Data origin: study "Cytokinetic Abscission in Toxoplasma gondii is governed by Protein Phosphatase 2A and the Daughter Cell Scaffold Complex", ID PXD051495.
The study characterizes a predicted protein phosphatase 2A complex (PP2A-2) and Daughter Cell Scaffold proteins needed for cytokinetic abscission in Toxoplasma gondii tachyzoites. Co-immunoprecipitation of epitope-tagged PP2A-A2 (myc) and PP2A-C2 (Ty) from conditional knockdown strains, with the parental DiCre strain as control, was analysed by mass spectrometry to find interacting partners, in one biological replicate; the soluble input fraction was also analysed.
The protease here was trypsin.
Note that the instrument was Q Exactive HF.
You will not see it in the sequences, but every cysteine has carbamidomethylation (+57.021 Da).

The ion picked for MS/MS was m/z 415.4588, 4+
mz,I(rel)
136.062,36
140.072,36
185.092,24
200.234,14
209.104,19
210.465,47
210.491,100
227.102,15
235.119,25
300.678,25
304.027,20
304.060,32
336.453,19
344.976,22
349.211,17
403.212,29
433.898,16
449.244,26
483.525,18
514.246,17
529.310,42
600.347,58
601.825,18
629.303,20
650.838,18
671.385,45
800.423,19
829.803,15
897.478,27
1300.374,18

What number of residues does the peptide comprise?
Residues: 15.

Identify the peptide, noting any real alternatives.
1. ETEPPHAPEAAERPK | very high, 99%

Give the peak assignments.
600.347 = y5, 671.385 = y6, 529.310 = y4, 403.212 = int(PPHA), 897.478 = y8, 449.244 = y8^2, 300.678 = y5^2, 629.303 = int(PPHAPE), 800.423 = y7, 601.825 = y11^2, 433.898 = y12^3

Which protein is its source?
26S proteasome regulatory subunit 7, putative (TGME49_277500, A0A125YSK6), residues 6 to 20.

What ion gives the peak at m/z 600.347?
The signal at m/z 600.347 is annotated y5: the last 5 residues (AERPK), charge 1+.